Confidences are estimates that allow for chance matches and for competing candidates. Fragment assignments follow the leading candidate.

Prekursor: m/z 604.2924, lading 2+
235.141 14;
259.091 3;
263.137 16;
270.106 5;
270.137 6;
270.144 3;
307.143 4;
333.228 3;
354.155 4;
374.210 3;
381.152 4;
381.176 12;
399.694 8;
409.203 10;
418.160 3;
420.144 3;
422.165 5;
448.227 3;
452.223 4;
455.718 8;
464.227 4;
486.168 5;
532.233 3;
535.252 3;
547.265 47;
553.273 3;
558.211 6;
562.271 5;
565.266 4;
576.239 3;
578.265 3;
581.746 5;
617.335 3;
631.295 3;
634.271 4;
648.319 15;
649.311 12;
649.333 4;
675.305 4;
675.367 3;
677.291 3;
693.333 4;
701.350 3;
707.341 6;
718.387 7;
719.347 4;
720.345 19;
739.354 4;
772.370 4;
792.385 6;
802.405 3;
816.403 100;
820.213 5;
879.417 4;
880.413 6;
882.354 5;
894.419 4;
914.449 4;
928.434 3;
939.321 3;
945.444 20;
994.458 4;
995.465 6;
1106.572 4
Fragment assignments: 816.403: y8 | 547.265: y5 | 945.444: y9 | 263.137: b2 | 648.319: y6 | 235.141: a2 | 399.694: y8-H2O^2+ | 464.227: y9-H2O^2+ | 719.347: y7 | 270.144: internal-PAT | 631.295: y6-NH3
Best match: YVEPATPMSGR
Probability correct: 99%
Other contenders: nothing close
Modified residues: none | Precursor error: -0.1 ppm | Share of listed intensity explained: 48% | Backbone bonds with an ion: 5 of 10 | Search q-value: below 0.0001 | Measured neutral mass: 1206.570 Da | Order not fixed by the main ion series: Y1-V2, P7-R11

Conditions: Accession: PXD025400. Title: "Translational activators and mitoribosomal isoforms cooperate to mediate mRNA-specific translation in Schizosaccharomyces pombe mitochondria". The sample was taken from Schizosaccharomyces pombe 927. The study identifies translational activators (Cbp7, Cbp8) and partners controlling Cytb and Cox1 synthesis in fission yeast mitochondria. cMyc-tagged Cbp7, Mrh5 and Ppr4 were immunoprecipitated from mitochondrial extracts, with an untagged wild type as control, and co-purifying proteins were identified by LC-MS/MS. Sample conditions: material: mitochondria; extract: anti-cMyc immunoprecipitate. The digest was prepared with trypsin. The measurements were made on timsTOF Pro.